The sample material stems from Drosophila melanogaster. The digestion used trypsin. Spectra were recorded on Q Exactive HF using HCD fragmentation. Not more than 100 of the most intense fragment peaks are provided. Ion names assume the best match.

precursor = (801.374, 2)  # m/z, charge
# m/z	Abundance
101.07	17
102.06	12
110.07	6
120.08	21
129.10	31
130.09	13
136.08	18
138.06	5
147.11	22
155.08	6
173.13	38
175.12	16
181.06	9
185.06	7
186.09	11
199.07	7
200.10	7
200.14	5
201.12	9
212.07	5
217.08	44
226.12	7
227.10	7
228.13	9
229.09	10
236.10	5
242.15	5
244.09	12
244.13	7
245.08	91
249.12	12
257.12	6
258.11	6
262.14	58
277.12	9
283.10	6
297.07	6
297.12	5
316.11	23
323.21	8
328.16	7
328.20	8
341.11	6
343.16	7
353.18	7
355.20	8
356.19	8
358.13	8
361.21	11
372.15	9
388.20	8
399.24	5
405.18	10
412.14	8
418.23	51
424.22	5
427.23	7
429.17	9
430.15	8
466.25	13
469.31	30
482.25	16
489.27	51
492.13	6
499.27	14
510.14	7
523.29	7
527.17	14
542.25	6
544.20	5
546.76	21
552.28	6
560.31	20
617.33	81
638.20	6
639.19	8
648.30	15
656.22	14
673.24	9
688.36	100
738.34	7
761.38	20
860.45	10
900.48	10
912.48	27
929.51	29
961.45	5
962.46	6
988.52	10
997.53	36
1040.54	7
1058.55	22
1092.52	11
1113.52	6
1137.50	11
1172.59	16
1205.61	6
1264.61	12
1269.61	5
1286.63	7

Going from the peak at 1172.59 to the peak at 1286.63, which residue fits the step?
The observed gap, 114.04, agrees with the residue mass of asparagine (N), 114.04.

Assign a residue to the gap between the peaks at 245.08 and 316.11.
The gap comes to 71.03. The residue that fits is alanine (A), residue mass 71.04.

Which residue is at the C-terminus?
K, that is, lysine.

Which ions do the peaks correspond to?
y1 (147.11), y2 (262.14), y3 (361.21), y4 (418.23), y5 (489.27), y6 (560.31), y7 (617.33), y8 (688.36), y10 (929.51), y11 (1058.55), y12 (1172.59), y13 (1286.63), b2 (245.08), b3 (316.11), b4 (430.15), b5 (544.20), b6 (673.24), y1-H2O (129.10), y1-NH3 (130.09), y2-H2O (244.13), y10-NH3 (912.48), y11-H2O (1040.54), y13-NH3 (1269.61), b4-H2O (412.14), b5-NH3 (527.17), b6-NH3 (656.22), a2 (217.08), int. AN (186.09), int. AGA (200.10), int. AGV (228.13), int. NN (229.09), int. QL (242.15), int. NE (244.09), int. GAAG (257.12), int. EQ (258.11), int. AGVD (343.16), int. NNE (358.13), int. NEQ (372.15), imm Q (101.07), imm E (102.06)

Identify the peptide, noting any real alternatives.
  DEANNEQLAGAAGVDK (0.99)

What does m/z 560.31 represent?
That's y6 at m/z 560.31, in other words the last 6 residues (AAGVDK), charge 1+.

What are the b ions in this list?
b2, b3, b4, b5 and b6.

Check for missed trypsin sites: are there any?
None present.